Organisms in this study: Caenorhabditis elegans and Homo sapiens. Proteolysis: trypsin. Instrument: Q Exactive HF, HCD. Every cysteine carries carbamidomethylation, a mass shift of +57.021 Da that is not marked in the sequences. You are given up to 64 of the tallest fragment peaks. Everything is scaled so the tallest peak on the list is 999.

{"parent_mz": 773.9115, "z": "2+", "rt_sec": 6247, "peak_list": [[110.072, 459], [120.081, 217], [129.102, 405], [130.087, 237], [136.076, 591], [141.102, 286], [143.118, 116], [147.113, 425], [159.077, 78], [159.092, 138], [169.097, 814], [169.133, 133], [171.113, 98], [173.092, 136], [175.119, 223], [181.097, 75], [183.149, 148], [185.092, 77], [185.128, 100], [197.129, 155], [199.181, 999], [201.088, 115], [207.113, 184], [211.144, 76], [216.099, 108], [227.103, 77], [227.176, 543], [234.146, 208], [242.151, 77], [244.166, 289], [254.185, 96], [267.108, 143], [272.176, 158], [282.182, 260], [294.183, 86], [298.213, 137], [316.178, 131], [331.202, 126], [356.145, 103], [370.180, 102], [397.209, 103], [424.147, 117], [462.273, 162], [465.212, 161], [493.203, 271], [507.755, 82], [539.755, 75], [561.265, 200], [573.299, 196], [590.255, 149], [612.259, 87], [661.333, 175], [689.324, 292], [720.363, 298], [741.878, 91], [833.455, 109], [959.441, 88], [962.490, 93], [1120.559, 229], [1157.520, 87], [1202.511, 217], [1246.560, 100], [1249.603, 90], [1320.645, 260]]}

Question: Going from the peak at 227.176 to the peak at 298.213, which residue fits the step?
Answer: The spacing of 71.037 matches alanine (A), whose residue mass is 71.037.

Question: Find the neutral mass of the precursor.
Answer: Subtract 1.00728 from the m/z and multiply the result by 2: 1545.808 Da.

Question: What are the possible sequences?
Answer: LIAEGTELFNQSPK
ID confidence: 0.99
Runners-up: none close

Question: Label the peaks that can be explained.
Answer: 120.081 [imm F] | 129.102 [y1-H2O] | 130.087 [y1-NH3] | 147.113 [y1] | 199.181 [a2] | 227.176 [b2] | 244.166 [y2] | 298.213 [b3] | 331.202 [y3] | 573.299 [y5] | 720.363 [y6] | 833.455 [y7] | 962.490 [y8] | 1120.559 [y10] | 1249.603 [y11] | 1320.645 [y12]

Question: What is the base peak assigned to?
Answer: m/z 199.181 is assigned as a2, that is, the first 2 residues (LI), charge 1+, minus CO.

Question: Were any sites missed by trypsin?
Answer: No.

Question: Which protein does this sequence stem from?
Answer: Golgi-specific brefeldin A-resistance guanine nucleotide exchange factor 1 homolog (gbf-1, G5EGS5, Caenorhabditis elegans), residues 634 to 647.

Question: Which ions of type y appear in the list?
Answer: y1, y2, y3, y5, y6, y7, y8, y10, y11 and y12.